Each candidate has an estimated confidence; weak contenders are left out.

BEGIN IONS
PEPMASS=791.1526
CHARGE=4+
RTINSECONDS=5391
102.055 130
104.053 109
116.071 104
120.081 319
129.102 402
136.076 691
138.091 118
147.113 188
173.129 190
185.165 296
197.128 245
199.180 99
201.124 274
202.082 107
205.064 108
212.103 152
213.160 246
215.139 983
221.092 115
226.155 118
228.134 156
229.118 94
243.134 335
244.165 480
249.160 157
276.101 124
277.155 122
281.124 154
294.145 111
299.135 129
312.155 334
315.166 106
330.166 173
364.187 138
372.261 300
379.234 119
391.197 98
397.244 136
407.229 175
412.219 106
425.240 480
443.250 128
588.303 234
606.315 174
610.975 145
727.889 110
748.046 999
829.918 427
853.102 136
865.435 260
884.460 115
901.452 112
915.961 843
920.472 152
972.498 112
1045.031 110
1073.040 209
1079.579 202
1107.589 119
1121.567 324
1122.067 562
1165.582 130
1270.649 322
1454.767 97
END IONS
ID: EISLYINSPGGSITAGM[Oxidation]AIYDTMQFIKPK (confident, 99%)
Formula: C142H225N33O44S2
Calculated mass: 3160.5825 Da
Share of listed intensity explained: 82%
Backbone bonds with an ion: 16 of 28
Protein: ATP-dependent Clp protease proteolytic subunit (clpP, P80244)
Stretches of unproven order: E1-I2, I6-S8, G10-S12, G16-M17, A18-I19, D21-I26
Explained peaks: a1 = 102.06; M immonium = 104.05; F immonium = 120.08; y1-H2O = 129.10; Y immonium = 136.08; y1 = 147.11; int(IS-CO) = 173.13; int(IS) = 201.12; int(NS) = 202.08; int(GM[Oxidation]) = 205.06; int(PGG) = 212.10; a2 = 215.14; y2-H2O = 226.16; int(IN) = 228.13; b2 = 243.13; y2 = 244.17; int(LY-CO) = 249.16; int(AGM[Oxidation]) = 276.10; int(LY) = 277.16; int(NSP-H2O) = 281.12; int(NSP) = 299.14; b3-H2O = 312.16; int(INS) = 315.17; b3 = 330.17; int(SLY) = 364.19; y3 = 372.26; int(YIN) = 391.20; int(INSP) = 412.22; b4-H2O = 425.24; b4 = 443.25; b5-H2O = 588.30; b5 = 606.32; y16+++ = 610.98; y12++ = 727.89; y21+++ = 748.05; y14++ = 829.92; y15++ = 865.44; y16++ = 915.96; b8 = 920.47; y17++ = 972.50; y20++ = 1073.04; y9 = 1107.59; y21++ = 1121.57; y21++ isotope = 1122.07; y10 = 1270.65; y12 = 1454.77

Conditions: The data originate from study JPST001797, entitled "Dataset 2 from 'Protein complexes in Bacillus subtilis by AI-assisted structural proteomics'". Sampled organism(s): Bacillus subtilis subsp. subtilis str. 168. Sample details: strain: 168; material: cell debris (insoluble fraction); treatment: in-cell crosslinking with DSSO; fraction: SCX 2, SEC 6. Digested with trypsin. Instrument for these spectra: Q Exactive HF.